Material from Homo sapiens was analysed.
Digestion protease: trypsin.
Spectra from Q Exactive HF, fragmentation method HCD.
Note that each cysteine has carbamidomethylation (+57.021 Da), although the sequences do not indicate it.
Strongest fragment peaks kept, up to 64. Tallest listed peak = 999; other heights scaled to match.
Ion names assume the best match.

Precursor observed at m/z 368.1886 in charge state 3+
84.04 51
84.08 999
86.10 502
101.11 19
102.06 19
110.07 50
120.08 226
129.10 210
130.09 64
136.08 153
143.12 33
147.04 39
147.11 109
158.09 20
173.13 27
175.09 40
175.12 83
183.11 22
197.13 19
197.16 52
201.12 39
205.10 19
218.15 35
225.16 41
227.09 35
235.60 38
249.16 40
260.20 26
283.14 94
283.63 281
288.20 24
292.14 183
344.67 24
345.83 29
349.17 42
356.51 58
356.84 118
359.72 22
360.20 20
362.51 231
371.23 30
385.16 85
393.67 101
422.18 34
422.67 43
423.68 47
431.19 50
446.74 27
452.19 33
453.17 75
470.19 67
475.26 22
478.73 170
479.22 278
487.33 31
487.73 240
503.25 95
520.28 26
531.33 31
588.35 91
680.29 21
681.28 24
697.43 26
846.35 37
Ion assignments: 84.08 K-NH3 immonium, 86.10 L/I immonium, 101.11 a1, 129.10 y1-H2O, 130.09 y1-NH3, 136.08 Y immonium, 147.11 y1, 201.12 y2-NH3, 218.15 y2, 225.16 b2-NH3, 227.09 y4-NH3++, 235.60 y4++, 283.14 y5-H2O++, 283.63 y5-NH3++, 292.14 y5++, 362.51 precursor-NH3+++, 385.16 b6-NH3++, 393.67 b6++, 422.18 y7-H2O++, 422.67 y7-NH3++, 431.19 y7++, 453.17 y4-NH3, 470.19 y4, 478.73 b8++, 479.22 y8-NH3++, 487.73 y8++, 503.25 b4-NH3, 520.28 b4, 680.29 y6-H2O, 681.28 y6-NH3
ID: KLYDIDVAK with a calcium ion in place of two protons (+37.947 Da); the site is not settled
Posterior probability: 90%
From protein: Large ribosomal subunit protein uL23 (RPL23A, P62750) | Taxon: Homo sapiens | Precursor neutral mass: 1101.544 Da